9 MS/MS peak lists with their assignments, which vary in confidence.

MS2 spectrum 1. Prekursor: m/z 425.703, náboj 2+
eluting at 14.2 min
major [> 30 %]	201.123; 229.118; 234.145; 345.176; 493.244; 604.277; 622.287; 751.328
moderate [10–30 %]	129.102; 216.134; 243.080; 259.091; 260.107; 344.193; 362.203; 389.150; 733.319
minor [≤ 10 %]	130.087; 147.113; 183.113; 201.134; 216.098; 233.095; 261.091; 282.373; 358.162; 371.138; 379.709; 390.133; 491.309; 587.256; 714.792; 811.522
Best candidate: VEEMQSK (95%)
Chemical formula: C34H59N9O14S; Calculated monoisotopic mass: 849.3902 Da; Organism: Trichoplusia ni
Assigned peaks:
y1-H2O	129.102
y1-NH3	130.087
y1	147.113
a2	201.123
QS internal	216.098
y2-H2O	216.134
b2	229.118
EM-CO internal	233.095
y2	234.145
EM-H2O internal	243.080
EE internal	259.091
MQ internal	260.107
EM internal	261.091
y3-H2O	344.193
y3-NH3	345.176
b3	358.162
y3	362.203
EMQ-H2O internal	371.138
EMQ internal	389.150
EEM internal	390.133
y4	493.244
y5-H2O	604.277
y5	622.287
y6-H2O	733.319
y6	751.328

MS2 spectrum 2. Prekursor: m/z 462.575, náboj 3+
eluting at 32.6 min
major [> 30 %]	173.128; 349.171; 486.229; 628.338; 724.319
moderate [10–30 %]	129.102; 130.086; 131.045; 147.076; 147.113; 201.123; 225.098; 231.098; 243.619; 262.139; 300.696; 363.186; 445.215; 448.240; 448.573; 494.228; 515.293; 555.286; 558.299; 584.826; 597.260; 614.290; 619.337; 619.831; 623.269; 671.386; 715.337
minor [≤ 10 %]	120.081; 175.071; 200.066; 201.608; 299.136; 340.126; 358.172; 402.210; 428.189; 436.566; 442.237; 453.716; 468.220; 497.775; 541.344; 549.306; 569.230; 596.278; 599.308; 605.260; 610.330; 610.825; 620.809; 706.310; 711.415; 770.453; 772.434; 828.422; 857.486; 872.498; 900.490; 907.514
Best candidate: GNVGVVIFNHSDK (65%)
Assigned peaks:
F immonium	120.081
y1-H2O	129.102
y1-NH3	130.086
y1	147.113
y4++	243.619
y2	262.139
HSD internal	340.126
y3	349.171
y4-H2O	468.220
y4	486.229
y10++	558.299
a9	872.498
b9	900.490

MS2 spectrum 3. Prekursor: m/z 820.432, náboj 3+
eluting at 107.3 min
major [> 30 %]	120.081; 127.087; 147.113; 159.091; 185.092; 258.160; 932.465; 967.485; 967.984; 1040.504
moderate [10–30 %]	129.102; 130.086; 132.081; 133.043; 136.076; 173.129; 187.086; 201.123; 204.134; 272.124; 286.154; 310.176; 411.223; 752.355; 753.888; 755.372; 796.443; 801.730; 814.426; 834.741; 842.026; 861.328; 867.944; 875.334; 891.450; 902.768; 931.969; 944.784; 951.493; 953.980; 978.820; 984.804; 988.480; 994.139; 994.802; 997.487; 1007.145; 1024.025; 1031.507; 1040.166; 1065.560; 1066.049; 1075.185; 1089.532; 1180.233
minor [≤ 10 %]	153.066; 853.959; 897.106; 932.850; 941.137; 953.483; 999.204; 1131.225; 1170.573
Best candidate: unknown

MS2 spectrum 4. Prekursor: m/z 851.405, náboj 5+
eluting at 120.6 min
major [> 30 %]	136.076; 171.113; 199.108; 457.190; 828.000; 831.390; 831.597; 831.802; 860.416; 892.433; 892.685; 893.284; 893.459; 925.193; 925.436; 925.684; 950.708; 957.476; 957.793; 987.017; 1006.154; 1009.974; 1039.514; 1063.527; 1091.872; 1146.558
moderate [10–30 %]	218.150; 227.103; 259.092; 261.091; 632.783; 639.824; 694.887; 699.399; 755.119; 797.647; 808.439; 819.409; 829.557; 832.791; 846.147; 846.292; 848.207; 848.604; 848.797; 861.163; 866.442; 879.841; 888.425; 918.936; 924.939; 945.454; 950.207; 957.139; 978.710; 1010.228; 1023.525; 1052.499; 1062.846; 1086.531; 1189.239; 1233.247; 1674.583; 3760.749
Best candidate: unknown

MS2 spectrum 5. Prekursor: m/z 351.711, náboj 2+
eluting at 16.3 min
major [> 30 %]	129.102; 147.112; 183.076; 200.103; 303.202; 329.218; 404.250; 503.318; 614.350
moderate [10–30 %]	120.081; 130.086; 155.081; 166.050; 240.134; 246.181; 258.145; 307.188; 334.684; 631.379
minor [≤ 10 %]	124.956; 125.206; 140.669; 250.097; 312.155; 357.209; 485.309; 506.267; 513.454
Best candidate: AQVTGVK (98%)
Chemical formula: C30H55N9O10; Calculated monoisotopic mass: 701.4072 Da; Organism: Trichoplusia ni
Assigned peaks:
y1-H2O	129.102
y1-NH3	130.086
y1	147.112
b2-NH3	183.076
b2	200.103
VTG-H2O internal	240.134
y2	246.181
VTG internal	258.145
y3	303.202
y6-H2O++	307.188
y4	404.250
y5-H2O	485.309
y5	503.318
y6-NH3	614.350
y6	631.379

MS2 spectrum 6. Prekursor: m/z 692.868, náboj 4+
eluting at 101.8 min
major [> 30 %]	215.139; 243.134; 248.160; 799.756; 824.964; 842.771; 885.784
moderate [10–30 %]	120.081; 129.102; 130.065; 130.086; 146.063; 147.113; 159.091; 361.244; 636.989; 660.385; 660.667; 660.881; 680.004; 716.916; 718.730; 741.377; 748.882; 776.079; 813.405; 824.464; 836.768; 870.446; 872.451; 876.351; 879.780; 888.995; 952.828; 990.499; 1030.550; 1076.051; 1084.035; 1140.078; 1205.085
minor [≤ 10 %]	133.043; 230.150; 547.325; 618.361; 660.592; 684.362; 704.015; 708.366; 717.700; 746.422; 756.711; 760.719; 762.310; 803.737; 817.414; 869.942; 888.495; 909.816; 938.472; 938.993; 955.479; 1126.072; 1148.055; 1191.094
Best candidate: LEEAGDLHRFLRSVDHFQAWLTK (90%)
Chemical formula: C126H190N36O35; Calculated monoisotopic mass: 2767.4194 Da; Organism: Trichoplusia ni
Assigned peaks:
F immonium	120.081
y1-H2O	129.102
y1-NH3	130.086
y1	147.113
W immonium	159.091
a2	215.139
y2-H2O	230.150
b2	243.134
y2	248.160
y3	361.244
y4	547.325
y5	618.361
b18+++	717.700
y17+++	718.730
b19+++	741.377
y6	746.422
y19+++	776.079
y20+++	799.756
y21+++	842.771
b15++	869.942
b15++ 13C	870.446
y22+++	885.784
b16++	938.472
y8	1030.550
b18++	1076.051

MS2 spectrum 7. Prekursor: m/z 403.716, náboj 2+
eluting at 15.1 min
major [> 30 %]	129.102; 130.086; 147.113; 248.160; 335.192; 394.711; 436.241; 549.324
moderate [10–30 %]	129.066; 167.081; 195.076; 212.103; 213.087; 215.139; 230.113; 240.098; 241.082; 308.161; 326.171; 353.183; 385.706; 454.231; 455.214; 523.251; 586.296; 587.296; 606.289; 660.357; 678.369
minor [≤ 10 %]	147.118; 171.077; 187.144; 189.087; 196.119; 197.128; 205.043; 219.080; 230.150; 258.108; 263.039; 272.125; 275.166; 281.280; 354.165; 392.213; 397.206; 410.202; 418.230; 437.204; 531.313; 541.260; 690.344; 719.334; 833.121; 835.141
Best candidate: QELTSTK (99%)
Chemical formula: C33H59N9O14; Calculated monoisotopic mass: 805.4181 Da; Organism: Trichoplusia ni
Assigned peaks:
y1-H2O	129.102
y1-NH3	130.086
y1	147.113
TS-H2O internal	171.077
LT-CO internal	187.144
TS internal	189.087
LT-H2O internal	197.128
LT internal	215.139
a2	230.113
y2-H2O	230.150
b2-H2O	240.098
b2-NH3	241.082
y2	248.160
b2	258.108
y5++	275.166
y3	335.192
b3-H2O	353.183
b3-NH3	354.165
prec-H2O++	394.711
y4-H2O	418.230
y4	436.241
b4-H2O	454.231
b4-NH3	455.214
y5-H2O	531.313
b5-H2O	541.260
y5	549.324
y6-H2O	660.357
y6	678.369

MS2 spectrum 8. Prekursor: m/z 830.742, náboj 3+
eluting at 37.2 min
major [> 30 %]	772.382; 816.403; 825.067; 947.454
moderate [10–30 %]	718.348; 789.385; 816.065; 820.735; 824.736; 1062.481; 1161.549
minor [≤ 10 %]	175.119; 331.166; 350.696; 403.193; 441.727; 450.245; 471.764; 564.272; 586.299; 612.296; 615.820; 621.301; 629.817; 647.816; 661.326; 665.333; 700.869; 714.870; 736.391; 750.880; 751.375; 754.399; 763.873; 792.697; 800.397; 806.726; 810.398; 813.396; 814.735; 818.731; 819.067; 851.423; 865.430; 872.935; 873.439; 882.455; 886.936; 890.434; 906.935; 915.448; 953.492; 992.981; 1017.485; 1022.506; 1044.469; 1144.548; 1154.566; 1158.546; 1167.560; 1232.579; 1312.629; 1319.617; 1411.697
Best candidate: unidentified

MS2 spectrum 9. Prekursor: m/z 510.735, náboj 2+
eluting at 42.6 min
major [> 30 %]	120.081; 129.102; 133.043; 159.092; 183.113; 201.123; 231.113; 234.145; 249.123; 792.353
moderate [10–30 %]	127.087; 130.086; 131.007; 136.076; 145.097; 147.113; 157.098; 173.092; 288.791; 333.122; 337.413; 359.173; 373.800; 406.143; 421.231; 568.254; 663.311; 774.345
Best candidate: none found

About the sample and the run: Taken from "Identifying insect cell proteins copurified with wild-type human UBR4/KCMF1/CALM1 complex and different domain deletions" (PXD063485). The sample originates from Trichoplusia ni. Digestion protease: trypsin. Instrument and fragmentation method: Orbitrap Exploris 480, HCD.